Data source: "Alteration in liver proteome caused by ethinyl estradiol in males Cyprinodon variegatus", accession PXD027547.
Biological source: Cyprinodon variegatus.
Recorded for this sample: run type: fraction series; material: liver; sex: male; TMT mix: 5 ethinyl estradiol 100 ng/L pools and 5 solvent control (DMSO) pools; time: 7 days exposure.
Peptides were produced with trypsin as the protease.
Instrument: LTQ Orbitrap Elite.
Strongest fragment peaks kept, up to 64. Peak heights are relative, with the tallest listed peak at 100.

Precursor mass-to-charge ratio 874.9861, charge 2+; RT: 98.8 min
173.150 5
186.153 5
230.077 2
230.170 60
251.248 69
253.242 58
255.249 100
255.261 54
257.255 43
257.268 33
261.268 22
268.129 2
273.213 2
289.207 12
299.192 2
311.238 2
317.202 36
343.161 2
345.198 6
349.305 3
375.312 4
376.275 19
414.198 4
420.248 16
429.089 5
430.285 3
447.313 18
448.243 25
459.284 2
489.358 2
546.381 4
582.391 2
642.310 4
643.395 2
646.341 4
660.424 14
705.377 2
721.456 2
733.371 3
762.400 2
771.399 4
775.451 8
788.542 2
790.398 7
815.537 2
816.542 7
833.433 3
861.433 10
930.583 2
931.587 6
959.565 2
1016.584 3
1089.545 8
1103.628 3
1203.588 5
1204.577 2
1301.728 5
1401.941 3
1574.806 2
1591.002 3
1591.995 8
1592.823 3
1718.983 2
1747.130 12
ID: (+229.16)-SMPTSGALDNVAK(+229.16) - 0.99
Modifications: a TMT 6/10/11-plex tag on the N-terminus and a TMT 6/10/11-plex tag on K13 | Theoretical neutral mass: 1747.9544 Da | Mass error: +1.8 ppm | Share of listed intensity explained: 36% | Protein: Phosphoglucomutase 1 (A0A3Q2CA10) | Species: Cyprinodon variegatus | Precursor neutral mass: 1747.958 Da
Annotated peaks:
173.150 5 ?
186.153 5 ?
230.077 2 ?
230.170 60 whole tag
251.248 69 ?
253.242 58 ?
255.249 100 ?
255.261 54 ?
257.255 43 ?
257.268 33 ?
261.268 22 ?
268.129 2 ?
273.213 2 ?
289.207 12 a1
299.192 2 ?
311.238 2 ?
317.202 36 b1
343.161 2 internal LDN
345.198 6 ?
349.305 3 ?
375.312 4 ?
376.275 19 y1
414.198 4 internal ALDN
420.248 16 a2
429.089 5 ?
430.285 3 y2-NH3
447.313 18 y2
448.243 25 b2
459.284 2 ?
489.358 2 ?
546.381 4 y3
582.391 2 ?
642.310 4 ?
643.395 2 y4-NH3
646.341 4 b4
660.424 14 y4
705.377 2 a5
721.456 2 ?
733.371 3 b5
762.400 2 a6
771.399 4 ?
775.451 8 y5
788.542 2 ?
790.398 7 b6
815.537 2 ?
816.542 7 ?
833.433 3 a7
861.433 10 b7
930.583 2 ?
931.587 6 ?
959.565 2 y7
1016.584 3 ?
1089.545 8 b9
1103.628 3 y9
1203.588 5 b10
1204.577 2 ?
1301.728 5 y11
1401.941 3 ?
1574.806 2 ?
1591.002 3 ?
1591.995 8 ?
1592.823 3 ?
1718.983 2 ?
1747.130 12 ?